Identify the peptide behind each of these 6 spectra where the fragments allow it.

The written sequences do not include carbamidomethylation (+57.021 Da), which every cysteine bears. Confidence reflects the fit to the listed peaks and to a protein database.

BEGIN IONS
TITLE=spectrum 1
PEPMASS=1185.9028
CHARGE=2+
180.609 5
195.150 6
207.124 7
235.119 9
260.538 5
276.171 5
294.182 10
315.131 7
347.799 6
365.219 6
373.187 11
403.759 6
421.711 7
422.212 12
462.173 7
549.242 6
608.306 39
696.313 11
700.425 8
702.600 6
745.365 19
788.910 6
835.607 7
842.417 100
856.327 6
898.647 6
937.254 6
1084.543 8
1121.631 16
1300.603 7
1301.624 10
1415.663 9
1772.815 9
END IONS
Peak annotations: -
Top candidate: unknown

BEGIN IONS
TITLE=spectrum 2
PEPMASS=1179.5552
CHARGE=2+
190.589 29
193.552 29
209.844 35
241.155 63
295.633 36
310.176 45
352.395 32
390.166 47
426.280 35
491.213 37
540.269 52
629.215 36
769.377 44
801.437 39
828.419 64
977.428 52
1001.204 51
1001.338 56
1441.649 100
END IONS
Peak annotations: -
Top candidate: no confident match

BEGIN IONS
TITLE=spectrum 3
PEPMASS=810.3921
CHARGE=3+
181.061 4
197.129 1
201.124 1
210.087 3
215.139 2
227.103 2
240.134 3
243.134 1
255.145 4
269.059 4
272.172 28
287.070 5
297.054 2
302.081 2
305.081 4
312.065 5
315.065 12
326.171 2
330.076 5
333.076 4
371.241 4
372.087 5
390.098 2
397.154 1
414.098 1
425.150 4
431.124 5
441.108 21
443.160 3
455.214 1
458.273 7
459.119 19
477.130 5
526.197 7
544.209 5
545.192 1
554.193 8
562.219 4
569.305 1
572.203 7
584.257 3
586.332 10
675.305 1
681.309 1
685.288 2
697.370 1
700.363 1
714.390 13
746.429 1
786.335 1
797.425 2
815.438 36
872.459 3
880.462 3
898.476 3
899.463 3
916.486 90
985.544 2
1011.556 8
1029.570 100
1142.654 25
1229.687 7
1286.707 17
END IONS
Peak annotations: -
Top candidate: no confident match

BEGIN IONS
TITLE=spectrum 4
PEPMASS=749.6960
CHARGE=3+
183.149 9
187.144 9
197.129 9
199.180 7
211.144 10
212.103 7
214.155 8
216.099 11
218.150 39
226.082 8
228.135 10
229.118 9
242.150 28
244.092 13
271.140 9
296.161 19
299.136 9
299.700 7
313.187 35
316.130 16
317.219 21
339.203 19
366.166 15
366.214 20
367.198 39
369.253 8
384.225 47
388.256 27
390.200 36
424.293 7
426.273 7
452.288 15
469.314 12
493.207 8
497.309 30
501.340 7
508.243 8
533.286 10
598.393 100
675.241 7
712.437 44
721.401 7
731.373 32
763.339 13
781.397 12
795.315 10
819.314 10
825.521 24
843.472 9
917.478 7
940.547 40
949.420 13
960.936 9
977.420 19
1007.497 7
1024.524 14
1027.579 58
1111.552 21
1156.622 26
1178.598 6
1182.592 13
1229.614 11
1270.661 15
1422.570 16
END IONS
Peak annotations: -
Top candidate: unassigned

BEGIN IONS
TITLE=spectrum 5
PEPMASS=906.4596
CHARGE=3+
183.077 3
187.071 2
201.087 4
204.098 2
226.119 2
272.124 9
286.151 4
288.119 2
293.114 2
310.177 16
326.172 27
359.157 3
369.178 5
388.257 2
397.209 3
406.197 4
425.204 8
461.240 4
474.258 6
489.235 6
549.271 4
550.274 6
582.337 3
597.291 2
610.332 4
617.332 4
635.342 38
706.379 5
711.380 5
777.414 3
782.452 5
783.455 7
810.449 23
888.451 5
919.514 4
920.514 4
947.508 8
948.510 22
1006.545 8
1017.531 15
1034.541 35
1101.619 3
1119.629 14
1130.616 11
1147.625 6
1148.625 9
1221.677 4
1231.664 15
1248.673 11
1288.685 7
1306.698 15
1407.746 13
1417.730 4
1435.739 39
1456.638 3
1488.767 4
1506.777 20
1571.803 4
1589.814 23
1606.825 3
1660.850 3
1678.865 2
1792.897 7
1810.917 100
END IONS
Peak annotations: -
Top candidate: not identified

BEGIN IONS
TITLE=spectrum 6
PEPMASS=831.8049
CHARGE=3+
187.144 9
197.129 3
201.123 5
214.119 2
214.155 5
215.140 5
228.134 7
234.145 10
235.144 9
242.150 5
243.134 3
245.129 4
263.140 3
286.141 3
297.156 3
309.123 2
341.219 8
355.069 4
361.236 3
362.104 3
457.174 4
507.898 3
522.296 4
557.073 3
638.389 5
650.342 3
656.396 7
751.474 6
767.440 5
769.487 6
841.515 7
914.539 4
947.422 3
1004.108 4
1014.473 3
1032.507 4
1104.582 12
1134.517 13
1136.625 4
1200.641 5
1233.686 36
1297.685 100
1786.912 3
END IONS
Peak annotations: 234.145 (y2), 841.515 (y8), 1200.641 (y11), 1297.685 (y12), 242.150 (b2), 656.396 (b6), 769.487 (b7), 1136.625 (y11-CH4SO), 1233.686 (y12-CH4SO), 638.389 (b6-H2O), 751.474 (b7-H2O), 214.155 (a2), 187.144 (IT-CO internal), 197.129 (IT-H2O internal), 201.123 (TV internal), 214.119 (NV internal), 215.140 (IT internal), 228.134 (LN internal), 341.219 (LLN internal), 457.174 (PPDM[Oxidation] internal)
Top candidate: QIITTVLLNVTPPDM[Oxidation]PGINLISK
Confidence: good
Calculated mass: 2492.3924 Da
Bond coverage: 7 of 22
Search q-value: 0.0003
Source protein: DNA-directed RNA polymerase I subunit RPA190 (RPA190, P10964)
Organism: Saccharomyces cerevisiae
Order taken from the database: Q1-I2, I3-V6, L8-T11, P13-M15, P16-I21, S22-K23

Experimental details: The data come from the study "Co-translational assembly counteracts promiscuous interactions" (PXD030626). Sample organism: Saccharomyces cerevisiae. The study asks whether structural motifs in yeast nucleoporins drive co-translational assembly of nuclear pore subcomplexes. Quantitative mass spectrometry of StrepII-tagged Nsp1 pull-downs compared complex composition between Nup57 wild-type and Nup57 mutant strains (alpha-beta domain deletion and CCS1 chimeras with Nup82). Enzymatic digestion was performed using trypsin. Data acquired on Orbitrap Fusion Lumos. Fragments with a clear isotope pattern were recalculated as singly charged ions.